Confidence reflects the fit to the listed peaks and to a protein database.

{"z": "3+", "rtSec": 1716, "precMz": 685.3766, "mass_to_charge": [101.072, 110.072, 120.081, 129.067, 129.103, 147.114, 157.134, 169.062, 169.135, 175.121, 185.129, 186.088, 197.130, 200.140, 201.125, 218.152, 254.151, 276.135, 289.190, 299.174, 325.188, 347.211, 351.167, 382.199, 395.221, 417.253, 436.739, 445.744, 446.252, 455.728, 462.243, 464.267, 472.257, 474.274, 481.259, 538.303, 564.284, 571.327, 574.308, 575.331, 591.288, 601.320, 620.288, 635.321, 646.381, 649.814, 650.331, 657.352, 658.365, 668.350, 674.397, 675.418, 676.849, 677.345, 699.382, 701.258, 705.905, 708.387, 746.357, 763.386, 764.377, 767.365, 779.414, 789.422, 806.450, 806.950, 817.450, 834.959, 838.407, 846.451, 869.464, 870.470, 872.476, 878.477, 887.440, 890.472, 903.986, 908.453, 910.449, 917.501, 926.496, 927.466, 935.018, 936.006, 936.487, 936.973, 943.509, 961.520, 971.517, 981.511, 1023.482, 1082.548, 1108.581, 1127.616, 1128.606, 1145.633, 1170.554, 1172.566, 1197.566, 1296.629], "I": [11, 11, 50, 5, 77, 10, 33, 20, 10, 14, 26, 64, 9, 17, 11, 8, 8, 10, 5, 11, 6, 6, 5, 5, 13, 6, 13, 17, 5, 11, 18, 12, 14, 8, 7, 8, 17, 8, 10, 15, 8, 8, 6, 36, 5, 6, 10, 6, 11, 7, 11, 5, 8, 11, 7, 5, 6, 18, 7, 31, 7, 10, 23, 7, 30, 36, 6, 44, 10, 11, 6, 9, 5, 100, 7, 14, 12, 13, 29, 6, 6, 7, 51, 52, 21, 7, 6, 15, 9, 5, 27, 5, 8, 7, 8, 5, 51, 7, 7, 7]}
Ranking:
  GQLSGPVTLGLQITDENRR	highly likely
Modifications: none
Monoisotopic mass: 2053.0916 Da
Error: +8.0 ppm
Matched intensity: 29%
Bonds covered: 8 of 18
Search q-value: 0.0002
From protein: Methionine synthase vitamin-B12 independent (DEACI_0215, A0A8S0VYC9)
Species: Acididesulfobacillus acetoxydans
Matched peaks: 101.072 = Imm-Q | 169.062 = b2-17 | 175.121 = y1 | 186.088 = b2 | 254.151 = int GPV | 299.174 = b3 | 574.308 = y4 | 601.320 = y10(2+) | 699.382 = y12-18(2+) | 708.387 = y12(2+) | 806.450 = y14(2+) | 806.950 = y14(2+)+i | 834.959 = y15(2+) | 869.464 = y16-18(2+) | 878.477 = y16(2+) | 926.496 = y17-17(2+) | 935.018 = y17(2+)
Probable second peptide in the scan: IAPVQHIVDTAFQAM[+15.9949]QAAK, 3+, precursor 685.70. Ions: 147.114 = y1 | 185.129 = b2 | 218.152 = y2 | 289.190 = y3 | 564.284 = y5 | 635.321 = y6 | 910.449 = y8 | 1145.633 = b11 | 1197.566 = y11 | 1296.629 = y12

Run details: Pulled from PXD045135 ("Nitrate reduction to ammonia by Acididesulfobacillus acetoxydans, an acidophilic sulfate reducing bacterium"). The sample was taken from Acididesulfobacillus acetoxydans. Sample conditions: strain: DSM 29876; material: cells; medium: anoxic basal medium with glycerol and yeast extract; time: mid-exponential phase; treatment: nitrate as electron acceptor (20 mM nitrate). Proteins were digested with trypsin. Mass spectrometer Orbitrap Exploris 480, fragmentation HCD.